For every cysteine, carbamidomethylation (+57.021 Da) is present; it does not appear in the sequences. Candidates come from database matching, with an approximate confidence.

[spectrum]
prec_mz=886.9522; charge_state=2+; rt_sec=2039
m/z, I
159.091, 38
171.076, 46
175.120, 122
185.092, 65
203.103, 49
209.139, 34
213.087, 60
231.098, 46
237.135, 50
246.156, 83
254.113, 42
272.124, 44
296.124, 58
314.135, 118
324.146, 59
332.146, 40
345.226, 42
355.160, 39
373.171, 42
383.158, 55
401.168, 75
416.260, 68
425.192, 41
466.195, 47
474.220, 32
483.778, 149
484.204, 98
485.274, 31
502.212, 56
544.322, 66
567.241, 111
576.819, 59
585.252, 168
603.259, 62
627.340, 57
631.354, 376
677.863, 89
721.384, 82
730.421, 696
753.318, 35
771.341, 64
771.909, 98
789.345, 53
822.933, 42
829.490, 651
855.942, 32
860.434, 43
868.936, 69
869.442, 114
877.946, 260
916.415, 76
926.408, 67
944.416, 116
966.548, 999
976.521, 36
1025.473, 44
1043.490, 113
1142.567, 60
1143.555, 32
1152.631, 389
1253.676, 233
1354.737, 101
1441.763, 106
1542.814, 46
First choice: ETTSTTWHVVSQAVAR
Probability correct: 99%
Mods: none
Calculated monoisotopic mass: 1771.8853 Da
Mass error: +2.6 ppm
Cleavages seen: 14 of 15
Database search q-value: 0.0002
Order not fixed by the main ion series: E1-T2
Peak identities:
159.091  imm. W
175.120  y1
203.103  a2
209.139  int(HV-CO)
213.087  b2-H2O
231.098  b2
237.135  int(HV)
246.156  y2
314.135  b3-H2O
324.146  int(WH)
332.146  b3
345.226  y3
401.168  b4-H2O
416.260  y4
425.192  int(TWH)
483.778  y9^2
502.212  b5-H2O
544.322  y5
576.819  y10^2
603.259  b6-H2O
627.340  y11^2
631.354  y6
677.863  y12^2
721.384  y13^2
730.421  y7
771.909  y14^2
789.345  b7-H2O
829.490  y8
877.946  precursor-H2O^2
916.415  a8
926.408  b8-H2O
944.416  b8
966.548  y9
1025.473  b9-H2O
1043.490  b9
1152.631  y10
1253.676  y11
1354.737  y12
1441.763  y13
1542.814  y14

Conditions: Sampled organism(s): Sus scrofa domesticus. Recorded for this sample: material: decellularized heart extracellular matrix hydrogel. The digesting enzyme was trypsin. Which instrument and fragmentation? Q Exactive HF and HCD.